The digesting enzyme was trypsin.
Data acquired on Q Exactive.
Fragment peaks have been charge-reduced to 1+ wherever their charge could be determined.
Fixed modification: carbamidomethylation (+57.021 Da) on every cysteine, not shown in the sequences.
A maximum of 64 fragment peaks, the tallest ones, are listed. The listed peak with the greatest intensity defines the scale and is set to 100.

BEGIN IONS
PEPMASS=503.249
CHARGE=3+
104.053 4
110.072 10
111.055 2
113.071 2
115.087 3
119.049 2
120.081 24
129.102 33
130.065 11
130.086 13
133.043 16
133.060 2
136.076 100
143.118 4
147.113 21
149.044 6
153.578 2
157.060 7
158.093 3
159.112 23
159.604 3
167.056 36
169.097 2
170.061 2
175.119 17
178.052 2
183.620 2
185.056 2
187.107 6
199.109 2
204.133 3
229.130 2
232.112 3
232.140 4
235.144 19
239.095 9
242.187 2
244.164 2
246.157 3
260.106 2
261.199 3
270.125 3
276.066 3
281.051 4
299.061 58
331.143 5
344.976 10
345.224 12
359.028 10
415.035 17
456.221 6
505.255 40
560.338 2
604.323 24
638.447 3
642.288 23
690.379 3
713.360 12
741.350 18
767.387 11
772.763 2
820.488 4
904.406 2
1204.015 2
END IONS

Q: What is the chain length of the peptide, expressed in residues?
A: Its length is 13 residues.

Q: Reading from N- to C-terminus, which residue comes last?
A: Arginine, R.

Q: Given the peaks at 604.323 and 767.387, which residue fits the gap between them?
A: That is a gap of 163.064, so it matches tyrosine (Y) (residue mass 163.063).

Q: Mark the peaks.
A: C(cam) immonium at 133.043, Y immonium at 136.076, y1-NH3 at 158.093, y1 at 175.119, y2-NH3 at 229.130, y2 at 246.157, CVA internal at 331.143, y3 at 345.224, b4 at 456.221, y4 at 505.255, y5 at 604.323, b6 at 642.288, a7 at 713.360, b7 at 741.350, y6 at 767.387, b8 at 904.406

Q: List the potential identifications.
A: SRPDEGVYVCVAR
Confidence in the match: firm